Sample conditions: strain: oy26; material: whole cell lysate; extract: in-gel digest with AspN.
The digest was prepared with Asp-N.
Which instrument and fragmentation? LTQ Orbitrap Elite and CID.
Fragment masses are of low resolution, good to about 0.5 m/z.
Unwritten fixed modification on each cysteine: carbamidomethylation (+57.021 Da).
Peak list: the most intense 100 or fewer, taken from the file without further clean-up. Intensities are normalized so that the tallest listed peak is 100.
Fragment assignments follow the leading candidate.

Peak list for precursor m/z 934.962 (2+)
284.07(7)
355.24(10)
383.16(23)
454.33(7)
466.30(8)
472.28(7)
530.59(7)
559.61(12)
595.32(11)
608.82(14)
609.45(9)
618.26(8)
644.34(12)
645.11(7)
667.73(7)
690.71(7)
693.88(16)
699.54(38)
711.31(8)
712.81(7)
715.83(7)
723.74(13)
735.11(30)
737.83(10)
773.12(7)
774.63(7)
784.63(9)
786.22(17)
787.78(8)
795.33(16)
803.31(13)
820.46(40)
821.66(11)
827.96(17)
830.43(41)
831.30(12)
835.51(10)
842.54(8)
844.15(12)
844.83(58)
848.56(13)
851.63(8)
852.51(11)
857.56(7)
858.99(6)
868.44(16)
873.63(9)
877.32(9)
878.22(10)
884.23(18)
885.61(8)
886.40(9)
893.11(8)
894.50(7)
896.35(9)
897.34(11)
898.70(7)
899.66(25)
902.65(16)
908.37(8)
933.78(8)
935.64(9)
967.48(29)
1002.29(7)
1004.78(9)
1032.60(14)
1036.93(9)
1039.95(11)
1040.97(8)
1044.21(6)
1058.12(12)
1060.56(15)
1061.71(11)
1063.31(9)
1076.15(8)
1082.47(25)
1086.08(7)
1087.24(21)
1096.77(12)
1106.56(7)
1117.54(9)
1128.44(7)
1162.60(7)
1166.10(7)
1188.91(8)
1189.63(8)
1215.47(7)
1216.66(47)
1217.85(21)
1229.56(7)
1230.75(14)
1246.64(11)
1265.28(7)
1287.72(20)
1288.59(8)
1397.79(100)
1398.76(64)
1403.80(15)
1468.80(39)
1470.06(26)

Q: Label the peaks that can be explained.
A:
- 284.07: b3-18
- 383.16: b4-18
- 454.33: b5-18
- 466.30: y4
- 472.28: b5
- 699.54: y13^2
- 711.31: y7
- 735.11: y14^2
- 784.63: y15^2
- 827.96: y16^2
- 830.43: y8-18
- 831.30: y8-18 M+1
- 844.83: b17^2
- 848.56: y8
- 1082.47: y10
- 1229.56: y11
- 1397.79: y13
- 1398.76: y13 M+1
- 1403.80: b14
- 1468.80: y14

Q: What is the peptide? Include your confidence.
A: DVSVAPAFFSHSSAKGVY (prob. 99%)

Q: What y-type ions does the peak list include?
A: y4, y7, y8, y10, y11, y13, y14, y15 and y16.

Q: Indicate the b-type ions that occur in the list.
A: b5, b14 and b17.